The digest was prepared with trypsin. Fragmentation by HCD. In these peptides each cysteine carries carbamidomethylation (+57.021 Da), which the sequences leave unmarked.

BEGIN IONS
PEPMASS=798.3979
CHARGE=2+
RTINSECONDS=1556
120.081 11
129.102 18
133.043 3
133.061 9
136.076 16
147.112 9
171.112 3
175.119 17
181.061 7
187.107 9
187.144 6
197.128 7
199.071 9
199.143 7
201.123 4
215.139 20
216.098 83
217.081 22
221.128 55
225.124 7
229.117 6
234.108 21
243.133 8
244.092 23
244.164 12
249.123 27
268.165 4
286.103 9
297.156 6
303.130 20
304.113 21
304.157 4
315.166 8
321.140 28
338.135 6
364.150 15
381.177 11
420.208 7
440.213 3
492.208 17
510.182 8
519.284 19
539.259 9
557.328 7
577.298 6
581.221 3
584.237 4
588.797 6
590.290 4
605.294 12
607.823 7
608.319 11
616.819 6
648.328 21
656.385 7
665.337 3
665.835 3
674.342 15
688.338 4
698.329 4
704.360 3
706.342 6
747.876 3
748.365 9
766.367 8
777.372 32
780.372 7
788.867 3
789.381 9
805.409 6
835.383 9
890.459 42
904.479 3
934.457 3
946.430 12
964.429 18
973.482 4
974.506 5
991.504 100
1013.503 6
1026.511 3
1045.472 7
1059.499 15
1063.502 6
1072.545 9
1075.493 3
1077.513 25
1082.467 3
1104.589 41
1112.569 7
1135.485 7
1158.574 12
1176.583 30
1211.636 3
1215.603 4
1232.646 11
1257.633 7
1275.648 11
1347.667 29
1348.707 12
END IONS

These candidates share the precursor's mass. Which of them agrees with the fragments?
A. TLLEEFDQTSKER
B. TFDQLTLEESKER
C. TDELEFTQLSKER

TFDQLTLEESKER, labeled B. Matches (b and y ions) = 6 for A, 19 for B and 7 for C.

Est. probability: 99%
Ions assigned: F immonium = 120.081 | y1+ = 175.119 | LT-CO internal = 187.144 | LT-H2O internal = 197.128 | ES-H2O internal = 199.071 | LT internal = 215.139 | DQ-CO internal = 216.098 | ES internal = 217.081 | a2+ = 221.128 | LE-H2O internal = 225.124 | LE internal = 243.133 | DQ internal = 244.092 | b2+ = 249.123 | y2+ = 304.157 | b3+ = 364.150 | b4+ = 492.208 | y4+ = 519.284 | a5+ = 577.298 | b5+ = 605.294 | y10-H2O++ = 607.823 | y10-NH3++ = 608.319 | y10++ = 616.819 | y5+ = 648.328 | y11-H2O++ = 665.337 | y11-NH3++ = 665.835 | y11++ = 674.342 | b6-H2O+ = 688.338 | b6+ = 706.342 | y12++ = 747.876 | y6+ = 777.372 | prec-H2O++ = 789.381 | y7+ = 890.459 | y8-H2O+ = 973.482 | y8+ = 991.504 | b9-H2O+ = 1059.499 | b9+ = 1077.513 | y9+ = 1104.589 | y10-NH3+ = 1215.603 | y10+ = 1232.646 | y11+ = 1347.667